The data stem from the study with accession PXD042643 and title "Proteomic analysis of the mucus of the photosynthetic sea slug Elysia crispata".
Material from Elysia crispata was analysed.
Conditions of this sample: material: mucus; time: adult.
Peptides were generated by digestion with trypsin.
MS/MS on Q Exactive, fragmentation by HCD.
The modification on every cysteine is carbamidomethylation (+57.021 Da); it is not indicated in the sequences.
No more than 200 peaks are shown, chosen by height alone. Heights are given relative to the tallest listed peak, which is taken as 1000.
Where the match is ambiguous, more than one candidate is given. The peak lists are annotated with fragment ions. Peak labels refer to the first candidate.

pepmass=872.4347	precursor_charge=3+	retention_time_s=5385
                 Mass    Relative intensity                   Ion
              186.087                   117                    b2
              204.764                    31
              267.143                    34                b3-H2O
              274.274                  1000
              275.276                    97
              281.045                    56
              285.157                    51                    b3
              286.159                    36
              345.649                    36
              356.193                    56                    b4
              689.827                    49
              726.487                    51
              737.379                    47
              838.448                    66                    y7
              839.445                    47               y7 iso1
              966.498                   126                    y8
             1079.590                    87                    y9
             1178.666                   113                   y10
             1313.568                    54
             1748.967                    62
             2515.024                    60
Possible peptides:
#1 GQVAFDDFVQCAVVLQTLTNSFR (good)
Modified residues: only the fixed ones | Chemical formula: C116H179N31O36S | Theoretical neutral mass: 2614.2850 Da | Error: -1.0 ppm | Bond coverage: 7 of 22 | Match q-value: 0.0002 | Source protein: EF-hand domain-containing protein (RRG08_044111, A0AAE0Z7C4) | Location: 95-117 | Species: Elysia crispata | Neutral mass: 2614.282 Da | Stretches of unproven order: G1-Q2, F5-V13, T17-R23